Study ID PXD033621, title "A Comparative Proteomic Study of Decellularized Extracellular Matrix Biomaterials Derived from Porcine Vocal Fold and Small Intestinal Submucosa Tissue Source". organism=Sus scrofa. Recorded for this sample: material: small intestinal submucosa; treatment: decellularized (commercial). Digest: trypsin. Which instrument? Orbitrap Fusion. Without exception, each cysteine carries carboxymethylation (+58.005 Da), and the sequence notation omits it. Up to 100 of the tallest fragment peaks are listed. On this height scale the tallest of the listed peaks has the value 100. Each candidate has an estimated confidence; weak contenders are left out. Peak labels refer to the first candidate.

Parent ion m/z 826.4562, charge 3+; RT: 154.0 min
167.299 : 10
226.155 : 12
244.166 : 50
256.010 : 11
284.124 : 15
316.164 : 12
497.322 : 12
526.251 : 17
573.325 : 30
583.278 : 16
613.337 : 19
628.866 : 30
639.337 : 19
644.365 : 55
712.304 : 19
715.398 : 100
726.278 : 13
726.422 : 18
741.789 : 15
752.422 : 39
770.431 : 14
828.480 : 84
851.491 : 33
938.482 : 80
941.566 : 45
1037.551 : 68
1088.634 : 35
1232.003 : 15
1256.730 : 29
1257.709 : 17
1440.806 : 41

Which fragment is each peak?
{"y7": 715.398, "y8": 828.480, "b9": 938.482, "b10": 1037.551, "y6": 644.365, "y2": 244.166, "y9": 941.566, "y14": 1440.806, "y10": 1088.634, "y5": 573.325, "y12++": 628.866, "y12": 1256.730, "b7": 712.304, "internal PSPAFI": 613.337, "internal PGELEL": 639.337, "internal PGELE": 526.251, "b6": 583.278, "b3": 284.124, "internal PAF": 316.164, "y2-H2O": 226.155}

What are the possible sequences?
ADPGELELIVPSPAFILAAESLPK
Posterior probability: 0.99
Not ruled out: -